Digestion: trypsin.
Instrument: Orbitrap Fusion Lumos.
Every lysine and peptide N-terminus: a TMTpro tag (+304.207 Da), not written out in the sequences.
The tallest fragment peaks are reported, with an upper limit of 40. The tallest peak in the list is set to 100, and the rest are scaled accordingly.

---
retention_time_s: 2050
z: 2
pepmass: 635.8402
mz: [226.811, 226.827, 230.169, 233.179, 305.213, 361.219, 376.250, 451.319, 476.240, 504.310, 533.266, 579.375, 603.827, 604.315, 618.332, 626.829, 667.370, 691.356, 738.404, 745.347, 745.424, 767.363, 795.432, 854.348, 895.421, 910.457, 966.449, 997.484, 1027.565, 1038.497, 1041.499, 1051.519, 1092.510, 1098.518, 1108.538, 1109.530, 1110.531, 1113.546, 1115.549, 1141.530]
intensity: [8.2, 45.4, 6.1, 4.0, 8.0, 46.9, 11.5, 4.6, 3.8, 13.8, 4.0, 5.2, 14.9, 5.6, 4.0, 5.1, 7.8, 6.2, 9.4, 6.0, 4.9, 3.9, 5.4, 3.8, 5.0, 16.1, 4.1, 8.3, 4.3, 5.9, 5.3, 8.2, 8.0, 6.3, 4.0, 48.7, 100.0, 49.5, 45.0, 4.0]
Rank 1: AQYAGN(+0.98)SVR
Confidence: 99%
Lower-ranked matches: nothing close
Modified residues: deamidation on N6 | Monoisotopic mass: 1269.6638 Da | Backbone bonds with an ion: 7 of 8 | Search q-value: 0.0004 | Protein match: EF-hand domain-containing protein (Bd2723, Q6MJP7) | Location: 127-135 | Organism: Bdellovibrio bacteriovorus | Residues the ladder does not order: V8-R9
Labelled peaks: cleaved tag 305.21, y3+ 361.22, b1+ 376.25, y4+ 476.24, b2+ 504.31, y5+ 533.27, precursor-H2O++ 626.83, b3+ 667.37, b4+ 738.40, y7+ 767.36, b5+ 795.43, y8+ 895.42, b6+ 910.46, b7+ 997.48